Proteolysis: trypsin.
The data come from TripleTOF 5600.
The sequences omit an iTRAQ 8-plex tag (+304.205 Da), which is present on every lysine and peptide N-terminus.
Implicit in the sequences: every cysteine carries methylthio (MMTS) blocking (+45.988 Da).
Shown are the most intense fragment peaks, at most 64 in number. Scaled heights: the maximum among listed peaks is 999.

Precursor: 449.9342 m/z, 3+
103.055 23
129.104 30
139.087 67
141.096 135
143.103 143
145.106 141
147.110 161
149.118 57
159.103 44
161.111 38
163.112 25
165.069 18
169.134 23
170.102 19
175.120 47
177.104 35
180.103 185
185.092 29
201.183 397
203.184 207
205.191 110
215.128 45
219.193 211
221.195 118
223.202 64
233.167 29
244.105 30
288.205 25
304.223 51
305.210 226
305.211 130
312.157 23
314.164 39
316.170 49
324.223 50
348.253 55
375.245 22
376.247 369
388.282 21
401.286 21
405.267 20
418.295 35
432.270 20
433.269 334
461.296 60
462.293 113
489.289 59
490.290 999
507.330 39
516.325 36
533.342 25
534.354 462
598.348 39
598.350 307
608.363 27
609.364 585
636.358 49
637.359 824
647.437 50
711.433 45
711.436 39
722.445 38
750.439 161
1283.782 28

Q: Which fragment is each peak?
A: 305.211: tag ion; 348.253: a1; 376.247: b1; 433.269: b2; 462.293: a3; 490.290: b3; 534.354: y2-CH4SO; 598.350: y2; 609.364: a4; 637.359: b4; 647.437: y3-CH4SO; 711.436: y3; 722.445: a5; 750.439: b5

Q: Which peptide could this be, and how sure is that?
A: AGGFLM(+15.99)K
Certainty: 98%

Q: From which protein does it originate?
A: Phosphoglycerate kinase 1 (PGK1, P00558), residues 185 to 191.

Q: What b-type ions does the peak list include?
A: b1, b2, b3, b4 and b5.

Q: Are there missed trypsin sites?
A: No missed sites.